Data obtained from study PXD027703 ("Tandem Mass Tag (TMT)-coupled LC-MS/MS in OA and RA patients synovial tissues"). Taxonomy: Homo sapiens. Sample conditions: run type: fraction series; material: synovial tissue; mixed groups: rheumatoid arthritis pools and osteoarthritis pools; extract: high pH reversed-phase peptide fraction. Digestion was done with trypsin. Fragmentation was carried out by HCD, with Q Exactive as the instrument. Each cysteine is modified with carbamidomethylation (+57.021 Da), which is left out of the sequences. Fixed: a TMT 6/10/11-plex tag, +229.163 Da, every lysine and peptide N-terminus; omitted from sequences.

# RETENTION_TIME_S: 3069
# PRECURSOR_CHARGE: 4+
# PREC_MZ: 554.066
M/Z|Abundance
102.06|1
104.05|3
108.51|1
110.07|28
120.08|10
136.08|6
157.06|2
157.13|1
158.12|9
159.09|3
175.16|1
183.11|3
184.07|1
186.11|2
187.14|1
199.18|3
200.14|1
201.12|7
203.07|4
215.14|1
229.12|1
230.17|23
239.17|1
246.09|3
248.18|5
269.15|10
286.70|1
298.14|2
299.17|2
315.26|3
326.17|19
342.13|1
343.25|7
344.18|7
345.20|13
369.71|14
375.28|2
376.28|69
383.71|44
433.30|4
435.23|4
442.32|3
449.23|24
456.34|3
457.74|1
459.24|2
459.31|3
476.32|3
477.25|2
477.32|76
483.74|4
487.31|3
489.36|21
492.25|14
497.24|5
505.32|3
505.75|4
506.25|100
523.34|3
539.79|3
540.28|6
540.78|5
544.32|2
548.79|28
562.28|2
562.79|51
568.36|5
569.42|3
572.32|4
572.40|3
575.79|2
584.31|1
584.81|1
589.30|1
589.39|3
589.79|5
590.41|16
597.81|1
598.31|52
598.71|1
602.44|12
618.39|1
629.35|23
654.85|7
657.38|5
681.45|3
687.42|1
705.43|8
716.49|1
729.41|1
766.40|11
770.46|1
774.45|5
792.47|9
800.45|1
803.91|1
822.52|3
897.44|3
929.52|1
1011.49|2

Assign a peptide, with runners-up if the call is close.
N(deam)GGLGHMNIALLSDLTK (0.99)

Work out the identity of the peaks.
imm M at 104.05; imm H at 110.07; internal-LS-H2O at 183.11; internal-LT-CO at 187.14; internal-LS at 201.12; internal-SD at 203.07; internal-LT at 215.14; internal-DL at 229.12; whole tag at 230.17; y2^2 at 239.17; internal-MN at 246.09; y3-H2O^2 at 286.70; internal-NIA at 299.17; b1 at 345.20; y1 at 376.28; b6^2 at 383.71; b7^2 at 449.23; b3 at 459.24; y2-H2O at 459.31; y2 at 477.32; b8-H2O^2 at 497.24; b8^2 at 506.25; b9^2 at 562.79; b4 at 572.32; y3-H2O at 572.40; b10-H2O^2 at 589.30; b10-NH3^2 at 589.79; y3 at 590.41; b10^2 at 598.31; b5 at 629.35; b11^2 at 654.85; y4-H2O at 687.42; y4 at 705.43; b6 at 766.40; y5-H2O at 774.45; y5 at 792.47; b14-NH3^2 at 803.91; b7 at 897.44; b8 at 1011.49

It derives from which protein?
Thioredoxin-dependent peroxide reductase, mitochondrial (PRDX3, P30048), residues 150 to 166.

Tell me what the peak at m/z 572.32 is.
The peak at m/z 572.32 belongs to b4, i.e. the first 4 residues (NGGL), charge 1+.

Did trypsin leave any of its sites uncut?
There are none.